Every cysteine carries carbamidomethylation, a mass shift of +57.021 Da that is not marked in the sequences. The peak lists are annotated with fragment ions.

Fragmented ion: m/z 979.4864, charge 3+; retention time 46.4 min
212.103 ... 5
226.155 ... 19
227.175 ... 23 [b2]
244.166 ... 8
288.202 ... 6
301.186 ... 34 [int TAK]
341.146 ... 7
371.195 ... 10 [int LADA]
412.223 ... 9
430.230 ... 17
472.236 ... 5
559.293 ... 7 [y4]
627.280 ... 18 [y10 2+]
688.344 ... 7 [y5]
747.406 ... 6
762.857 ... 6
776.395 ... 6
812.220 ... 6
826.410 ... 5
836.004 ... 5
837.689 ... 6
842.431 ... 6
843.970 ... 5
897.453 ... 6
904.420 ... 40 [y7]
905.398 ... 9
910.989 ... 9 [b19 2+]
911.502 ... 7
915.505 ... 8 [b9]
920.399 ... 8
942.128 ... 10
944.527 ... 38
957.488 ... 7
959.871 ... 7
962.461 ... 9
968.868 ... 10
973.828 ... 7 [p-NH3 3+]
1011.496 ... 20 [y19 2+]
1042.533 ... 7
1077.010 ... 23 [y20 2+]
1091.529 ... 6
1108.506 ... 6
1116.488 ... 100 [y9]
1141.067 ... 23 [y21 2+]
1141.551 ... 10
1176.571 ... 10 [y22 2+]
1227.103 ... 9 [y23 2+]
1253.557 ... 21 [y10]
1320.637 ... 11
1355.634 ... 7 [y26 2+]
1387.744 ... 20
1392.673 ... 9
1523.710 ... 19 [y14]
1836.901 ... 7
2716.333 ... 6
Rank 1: ILADATAKMVEAAKGAAAHPDSEEQQQR
Chance of being right: 0.90
Alternatives: nothing close
Error: -2.9 ppm
Bond coverage: 12 of 27
Organism: Homo sapiens
Observed mass: 2935.437 Da

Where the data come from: Species sampled: Homo sapiens. The sample: clinical group: rheumatoid arthritis; material: CD14+ monocytes; method: LC-MS/MS Q Exactive. The protease here was trypsin. Which fragmentation method? HCD.